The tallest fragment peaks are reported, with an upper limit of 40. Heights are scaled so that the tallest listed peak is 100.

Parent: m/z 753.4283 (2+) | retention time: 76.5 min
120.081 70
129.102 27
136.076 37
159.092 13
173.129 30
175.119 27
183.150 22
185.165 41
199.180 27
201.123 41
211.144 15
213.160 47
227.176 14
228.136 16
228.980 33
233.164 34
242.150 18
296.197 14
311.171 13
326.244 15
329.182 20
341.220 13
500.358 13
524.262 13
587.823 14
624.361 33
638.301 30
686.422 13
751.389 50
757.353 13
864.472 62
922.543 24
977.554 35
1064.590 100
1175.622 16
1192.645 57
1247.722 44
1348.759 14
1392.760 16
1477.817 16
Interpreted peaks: 175.119: y1 +R, 524.262: y3 +WY, 638.301: y4 +N, 751.389: y5 +L, 864.472: y6 +L, 977.554: y7 +L, 1064.590: y8 +S, 1192.645: y9 +Q, 1392.760: y11 +SI, 201.123: b2 +IS, 1175.622: y9-NH3, 587.823: y9-H2O^2+, 296.197: b3-H2O, 173.129: a2, 199.180: int LL-CO, 227.176: int LL, 228.136: int LN, 242.150: int IQ, 311.171: int SIQ-H2O, 329.182: int SIQ, 341.220: int LLN, 136.076: imm. Y, 159.092: imm. W
Possible peptides:
1) ISIQSLLLNWYR: 99%
Modified residues: none; Molecular formula: C71H112N18O18; Theoretical neutral mass: 1504.8402 Da; Precursor mass error: +1.2 ppm; Explained intensity: 59%; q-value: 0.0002; Residues whose order the peaks leave open: W10-Y11

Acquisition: The sample: organism: Metallosphaera javensis and Candidatus Micrarchaeota ARM-1; material: whole cells; treatment: co-culture with symbiont ARM-1. Protein digestion was performed with trypsin. For these measurements the instrument was Orbitrap Exploris 480 and fragmentation was done by HCD.